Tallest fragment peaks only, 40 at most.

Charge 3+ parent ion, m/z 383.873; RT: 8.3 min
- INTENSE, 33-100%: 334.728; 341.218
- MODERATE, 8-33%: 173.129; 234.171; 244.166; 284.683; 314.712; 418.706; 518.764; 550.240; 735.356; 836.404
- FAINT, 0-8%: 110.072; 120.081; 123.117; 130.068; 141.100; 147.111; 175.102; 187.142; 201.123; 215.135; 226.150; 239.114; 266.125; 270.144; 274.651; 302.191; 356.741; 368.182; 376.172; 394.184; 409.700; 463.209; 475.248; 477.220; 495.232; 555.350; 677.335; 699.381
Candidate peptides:
#1 LSITK(+57.02)SAC(+57.02)GR (90%)
Chemical formula: C46H84N16O16S
Cleavages seen: 6 of 9
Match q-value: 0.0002
Protein: Vascular endothelial growth factor receptor 1 (FLT1, P17948)
Residues: 74-83
Species: Homo sapiens
Observed mass: 1148.597 Da
Assignments: 550.240 is y(5)+, 173.129 is a(2)+, 836.404 is y(7)+, 418.706 is y(7)++, 735.356 is y(6)+, 518.764 is y(9)++, 201.123 is b(2)+, 368.182 is y(6)++, 463.209 is y(4)+, 475.248 is y(8)++, 409.700 is y(7)-H2O++

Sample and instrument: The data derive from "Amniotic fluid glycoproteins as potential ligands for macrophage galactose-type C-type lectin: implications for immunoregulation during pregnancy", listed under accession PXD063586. The sample is from Homo sapiens. Experimental condition: material: amniotic fluid. Protease: trypsin. The mass spectrometer used for acquisition was Orbitrap Exploris 480.